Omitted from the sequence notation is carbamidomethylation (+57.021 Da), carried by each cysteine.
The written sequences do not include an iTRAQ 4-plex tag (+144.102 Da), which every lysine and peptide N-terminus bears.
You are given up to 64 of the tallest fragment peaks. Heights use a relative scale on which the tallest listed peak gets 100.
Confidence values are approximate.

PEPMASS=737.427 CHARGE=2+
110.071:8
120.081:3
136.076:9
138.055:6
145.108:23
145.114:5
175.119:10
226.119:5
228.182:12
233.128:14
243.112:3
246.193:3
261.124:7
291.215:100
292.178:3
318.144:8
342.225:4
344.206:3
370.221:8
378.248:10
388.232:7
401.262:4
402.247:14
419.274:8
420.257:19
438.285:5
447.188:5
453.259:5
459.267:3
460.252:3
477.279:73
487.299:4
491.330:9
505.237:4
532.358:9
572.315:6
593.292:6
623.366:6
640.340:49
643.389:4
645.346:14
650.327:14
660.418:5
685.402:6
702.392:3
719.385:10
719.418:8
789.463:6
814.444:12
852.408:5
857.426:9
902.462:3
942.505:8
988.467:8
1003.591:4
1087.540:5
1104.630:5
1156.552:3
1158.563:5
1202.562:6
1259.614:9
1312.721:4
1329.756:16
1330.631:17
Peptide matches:
1. PQTTLEQLQK (high)
Modifications: only the fixed ones; Molecular formula: C59[13C]6H112N16[15N]2O20; Protein match: 3-ketoacyl-CoA thiolase, mitochondrial (Acaa2, Q8BWT1); Species: Mus musculus; Neutral mass: 1472.839 Da; Order not fixed by the main ion series: P1-Q2
Fragment matches: y(1) 291.215 | y(2) 419.274 | y(3) 532.358 | y(4) 660.418 | y(5) 789.463 | y(7) 1003.591 | y(8) 1104.630 | b(2) 370.221 | b(4) 572.315 | b(5) 685.402 | b(6) 814.444 | b(7) 942.505 | y(2)-H2O 401.262 | y(2)-NH3 402.247 | y(4)-NH3 643.389 | b(3)-H2O 453.259 | a(2) 342.225 | cleaved tag 145.108

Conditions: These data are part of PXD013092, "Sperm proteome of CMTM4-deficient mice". The sample material stems from Mus musculus. Proteins were cut into peptides with trypsin. Mass spectrometer used: Q Exactive.